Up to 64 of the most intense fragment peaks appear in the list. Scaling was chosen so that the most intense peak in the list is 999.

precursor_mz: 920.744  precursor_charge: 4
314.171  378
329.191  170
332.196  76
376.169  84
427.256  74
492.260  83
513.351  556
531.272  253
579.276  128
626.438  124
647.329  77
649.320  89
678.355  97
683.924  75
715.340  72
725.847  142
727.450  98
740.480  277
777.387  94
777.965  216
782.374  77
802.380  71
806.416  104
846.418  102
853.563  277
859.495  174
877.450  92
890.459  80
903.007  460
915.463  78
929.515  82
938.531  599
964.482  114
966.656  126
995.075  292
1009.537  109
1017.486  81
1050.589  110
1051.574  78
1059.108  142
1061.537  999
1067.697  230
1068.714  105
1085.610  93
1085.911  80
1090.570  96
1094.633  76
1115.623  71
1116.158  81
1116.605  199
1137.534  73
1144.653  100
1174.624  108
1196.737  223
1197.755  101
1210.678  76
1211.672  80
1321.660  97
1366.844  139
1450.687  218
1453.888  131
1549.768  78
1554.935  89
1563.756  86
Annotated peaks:
ion	m/z
b(3)	314.171
b(4)	427.256
y(4)	513.351
y(5)	626.438
y(12)(2+)	683.924
b(7)	715.340
b(13)(2+)	725.847
y(13)(2+)	727.450
y(6)	740.480
y(14)(2+)	777.965
b(8)	802.380
b(15)(2+)	846.418
y(7)	853.563
y(15)(2+)	859.495
y(16)(2+)	903.007
b(9)	915.463
y(17)-18(2+)	929.515
y(17)(2+)	938.531
y(8)	966.656
y(18)(2+)	995.075
y(19)-17(2+)	1050.589
y(19)(2+)	1059.108
y(9)	1067.697
y(10)	1196.737
b(12)	1321.660
y(12)	1366.844
b(13)	1450.687
y(13)	1453.888
y(14)	1554.935
b(14)	1563.756
Putative IDs: {"IAELCANSIKDYELQLASYTSGLETLLNIPIKR": "confident"}
Mods: none
Cleavages seen: 22 of 32
From protein: Desmoplakin (DSP, P15924)
Species: Homo sapiens
Precursor neutral mass: 3678.947 Da
Order taken from the database: I1-E3, C5-N7, K10-Y12, G22-L23, P30-R33

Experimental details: The sample under study is from Homo sapiens. Recorded for this sample: strain: HEK293; material: cell lysate; extract: GFP-Trap affinity pull-down. Digestion of the proteins employed trypsin. Instrument = Q Exactive HF-X; fragmentation = HCD.